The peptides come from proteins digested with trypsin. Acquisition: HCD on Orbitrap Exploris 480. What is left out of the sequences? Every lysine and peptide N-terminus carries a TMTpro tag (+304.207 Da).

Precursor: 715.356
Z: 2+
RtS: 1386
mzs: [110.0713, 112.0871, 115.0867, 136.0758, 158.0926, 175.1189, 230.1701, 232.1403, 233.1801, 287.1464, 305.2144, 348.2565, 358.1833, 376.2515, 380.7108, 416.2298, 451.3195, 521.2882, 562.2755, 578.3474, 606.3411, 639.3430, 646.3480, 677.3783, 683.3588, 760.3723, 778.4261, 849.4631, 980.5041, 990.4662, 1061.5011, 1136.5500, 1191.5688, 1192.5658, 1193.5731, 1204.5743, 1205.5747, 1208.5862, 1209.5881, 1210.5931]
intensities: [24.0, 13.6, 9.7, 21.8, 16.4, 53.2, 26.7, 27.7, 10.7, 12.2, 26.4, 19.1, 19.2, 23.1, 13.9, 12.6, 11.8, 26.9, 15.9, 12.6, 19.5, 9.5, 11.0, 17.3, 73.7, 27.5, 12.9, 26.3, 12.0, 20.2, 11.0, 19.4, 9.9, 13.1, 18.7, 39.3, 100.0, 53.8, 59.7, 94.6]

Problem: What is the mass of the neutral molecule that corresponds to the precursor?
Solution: It is 1428.697 Da, since (m/z − 1.00728) × 2 gives that value.

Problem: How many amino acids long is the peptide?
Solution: It has 11 residues.

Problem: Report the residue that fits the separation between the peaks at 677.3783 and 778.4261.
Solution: The spacing of 101.0478 matches threonine (T), whose residue mass is 101.0477.

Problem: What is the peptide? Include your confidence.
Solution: ATEATAMAM[+15.9949]GR
P(correct): 85%
Could also be: ATEATAM[+15.9949]AMGR (10%)
The fragments leave the site open.

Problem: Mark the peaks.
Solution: 112.09 imm R-NH3; 158.09 y1-NH3; 175.12 y1; 232.14 y2; 305.21 cleaved tag; 348.26 a1; 376.25 b1; 578.35 a3; 606.34 b3; 677.38 b4; 683.36 parent-CH4SO++; 760.37 y8-CH4SO; 778.43 b5; 849.46 b6; 980.50 b7; 990.47 y10-CH4SO

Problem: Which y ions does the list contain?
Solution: y1 and y2.

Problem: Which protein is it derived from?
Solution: Transcriptional repressor p66-alpha (GATAD2A, Q86YP4), residues 63 to 73.

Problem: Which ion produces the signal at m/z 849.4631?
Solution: What appears at m/z 849.4631 is b6, namely the first 6 residues (ATEATA), charge 1+.

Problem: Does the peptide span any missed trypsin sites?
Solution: There are none.